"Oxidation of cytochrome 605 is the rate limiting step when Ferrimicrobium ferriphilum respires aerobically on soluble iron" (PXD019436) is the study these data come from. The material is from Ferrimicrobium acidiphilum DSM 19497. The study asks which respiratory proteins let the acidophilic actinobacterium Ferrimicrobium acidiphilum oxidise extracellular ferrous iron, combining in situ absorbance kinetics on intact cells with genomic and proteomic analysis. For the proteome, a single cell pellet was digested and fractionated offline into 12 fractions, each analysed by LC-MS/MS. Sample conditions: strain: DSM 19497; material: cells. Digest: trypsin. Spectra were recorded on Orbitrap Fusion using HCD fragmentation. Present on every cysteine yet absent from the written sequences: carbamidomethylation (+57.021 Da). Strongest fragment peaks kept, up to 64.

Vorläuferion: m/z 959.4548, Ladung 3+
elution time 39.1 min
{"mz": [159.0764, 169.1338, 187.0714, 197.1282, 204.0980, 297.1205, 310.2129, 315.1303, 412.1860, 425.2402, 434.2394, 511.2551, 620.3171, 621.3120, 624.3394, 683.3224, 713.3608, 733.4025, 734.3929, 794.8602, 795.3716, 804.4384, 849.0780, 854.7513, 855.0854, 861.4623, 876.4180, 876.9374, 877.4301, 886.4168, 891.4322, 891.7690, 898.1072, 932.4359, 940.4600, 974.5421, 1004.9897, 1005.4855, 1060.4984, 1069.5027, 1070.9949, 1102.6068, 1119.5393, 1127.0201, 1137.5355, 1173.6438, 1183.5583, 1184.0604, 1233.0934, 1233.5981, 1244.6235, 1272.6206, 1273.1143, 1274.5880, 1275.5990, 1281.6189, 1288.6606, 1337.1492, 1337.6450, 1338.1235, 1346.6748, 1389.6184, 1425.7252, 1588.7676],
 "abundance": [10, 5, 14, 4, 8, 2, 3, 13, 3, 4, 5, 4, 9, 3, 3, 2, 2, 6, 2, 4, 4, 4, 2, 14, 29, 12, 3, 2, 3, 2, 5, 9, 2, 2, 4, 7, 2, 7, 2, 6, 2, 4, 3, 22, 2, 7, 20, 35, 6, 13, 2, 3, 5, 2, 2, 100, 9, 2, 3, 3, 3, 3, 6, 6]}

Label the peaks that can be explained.
y4 = 434.2394; y5 = 620.3171; y6 = 733.4025; y7 = 804.4384; y8 = 861.4623; y9 = 974.5421; y10 = 1102.6068; y11 = 1173.6438; y12 = 1288.6606; y13 = 1425.7252; y13^2+ = 713.3608; y14 = 1588.7676; y15^2+ = 876.4180; y16^2+ = 940.4600; y17^2+ = 1004.9897; y18^2+ = 1069.5027; y19^2+ = 1127.0201; y20^2+ = 1183.5583; y21^2+ = 1233.0934; y22^2+ = 1281.6189; y22^3+ = 854.7513; b2 = 187.0714; b3 = 315.1303; b4 = 412.1860; b5 = 511.2551; b6 = 624.3394; b13^2+ = 794.8602; y18-18^2+ = 1060.4984; y22-18^2+ = 1272.6206; y22-17^2+ = 1273.1143; y23-17^2+ = 1337.1492; b3-18 = 297.1205; a2 = 159.0764; internal PV-28 = 169.1338; internal PV = 197.1282; internal PVI = 310.2129; internal PVID = 425.2402; internal PVIDEE = 683.3224; y22^3+ iso1 = 855.0854; y20^2+ iso1 = 1184.0604; y21^2+ iso1 = 1233.5981; y23-17^2+ iso1 = 1337.6450

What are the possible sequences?
DAQPVIDEEQYYHDAQLGALWTASR (prob. 0.99)